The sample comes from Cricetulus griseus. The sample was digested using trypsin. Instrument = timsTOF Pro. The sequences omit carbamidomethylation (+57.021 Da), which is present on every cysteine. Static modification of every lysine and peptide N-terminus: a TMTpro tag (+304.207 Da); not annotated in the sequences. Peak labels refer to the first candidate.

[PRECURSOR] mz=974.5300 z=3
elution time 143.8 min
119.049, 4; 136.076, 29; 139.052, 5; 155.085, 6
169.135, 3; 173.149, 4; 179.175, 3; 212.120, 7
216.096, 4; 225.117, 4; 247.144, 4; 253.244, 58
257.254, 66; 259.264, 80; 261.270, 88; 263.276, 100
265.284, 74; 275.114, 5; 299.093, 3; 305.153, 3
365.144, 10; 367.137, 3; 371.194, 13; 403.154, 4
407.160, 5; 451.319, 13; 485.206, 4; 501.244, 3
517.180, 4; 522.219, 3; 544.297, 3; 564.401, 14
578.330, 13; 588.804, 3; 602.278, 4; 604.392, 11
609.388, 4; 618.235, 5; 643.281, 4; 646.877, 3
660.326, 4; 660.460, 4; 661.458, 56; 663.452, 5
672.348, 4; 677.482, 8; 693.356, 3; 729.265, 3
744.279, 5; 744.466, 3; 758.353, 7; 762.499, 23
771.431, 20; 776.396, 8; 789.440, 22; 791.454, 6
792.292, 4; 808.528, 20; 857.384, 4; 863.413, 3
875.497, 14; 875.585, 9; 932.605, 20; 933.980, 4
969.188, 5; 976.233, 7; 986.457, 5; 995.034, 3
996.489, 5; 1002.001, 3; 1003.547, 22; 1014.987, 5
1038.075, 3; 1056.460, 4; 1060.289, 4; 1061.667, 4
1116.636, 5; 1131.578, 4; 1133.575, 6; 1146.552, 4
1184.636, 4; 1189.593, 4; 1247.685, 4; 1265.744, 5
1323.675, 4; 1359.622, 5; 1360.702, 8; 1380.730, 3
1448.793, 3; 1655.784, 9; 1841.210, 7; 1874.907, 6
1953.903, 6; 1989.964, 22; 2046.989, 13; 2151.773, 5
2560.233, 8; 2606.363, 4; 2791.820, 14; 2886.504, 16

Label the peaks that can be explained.
451.319 (y1 +K), 564.401 (y2 +L), 661.458 (y3 +P), 762.499 (y4 +T), 875.585 (y5 +L), 932.605 (y6 +G), 1448.793 (y10), 578.330 (b2 +LC), 875.497 (b5 +PTV), 1003.547 (b6 +Q), 1116.636 (b7 +L), 1360.702 (b9 +ED), 1989.964 (b14), 2046.989 (b15 +G)

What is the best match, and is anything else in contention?
LCPTVQLEDICNNQGLTPLK (confidence 0.99)

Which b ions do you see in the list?
b2, b5, b6, b7, b9, b14 and b15.